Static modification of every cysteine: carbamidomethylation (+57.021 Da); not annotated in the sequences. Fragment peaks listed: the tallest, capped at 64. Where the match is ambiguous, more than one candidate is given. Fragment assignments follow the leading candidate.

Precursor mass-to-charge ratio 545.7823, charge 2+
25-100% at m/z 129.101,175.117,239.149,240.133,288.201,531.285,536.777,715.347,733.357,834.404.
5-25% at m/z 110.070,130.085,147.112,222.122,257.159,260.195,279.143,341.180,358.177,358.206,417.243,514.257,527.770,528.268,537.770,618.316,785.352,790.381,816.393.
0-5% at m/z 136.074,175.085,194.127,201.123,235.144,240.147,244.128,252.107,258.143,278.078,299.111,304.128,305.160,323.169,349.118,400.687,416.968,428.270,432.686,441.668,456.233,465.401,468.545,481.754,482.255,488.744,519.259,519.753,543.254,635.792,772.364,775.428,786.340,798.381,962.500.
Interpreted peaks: [(175.117, "y1 +R"), (288.201, "y2 +I"), (417.243, "y3 +E"), (531.285, "y4 +N"), (733.357, "y5 +W(ox)"), (834.404, "y6 +T"), (962.500, "y7 +K"), (481.754, "y7++"), (257.159, "b2 +QK"), (358.206, "b3 +T"), (514.257, "y4-NH3"), (715.347, "y5-H2O"), (358.177, "y5-H2O++"), (816.393, "y6-H2O"), (239.149, "b2-H2O"), (240.133, "b2-NH3"), (341.180, "b3-NH3"), (543.254, "b4-NH3"), (785.352, "b6-H2O"), (786.340, "b6-NH3"), (536.777, "prec-H2O++"), (304.128, "internal TW(ox)")]
Interpretation: QKTW(ox)NEIR
Confidence in the match: 90%
PTMs: oxidation on W4; Elemental formula: C47H75N15O15; Precursor error: -6.1 ppm; Matched intensity: 66%; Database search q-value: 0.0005; Neutral mass: 1089.550 Da; Order not shown by the fragments: none

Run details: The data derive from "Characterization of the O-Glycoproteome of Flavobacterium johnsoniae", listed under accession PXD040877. The specimen is from Flavobacterium johnsoniae UW101. Proteins were cut into peptides with trypsin. Acquisition instrument: Orbitrap Fusion Lumos.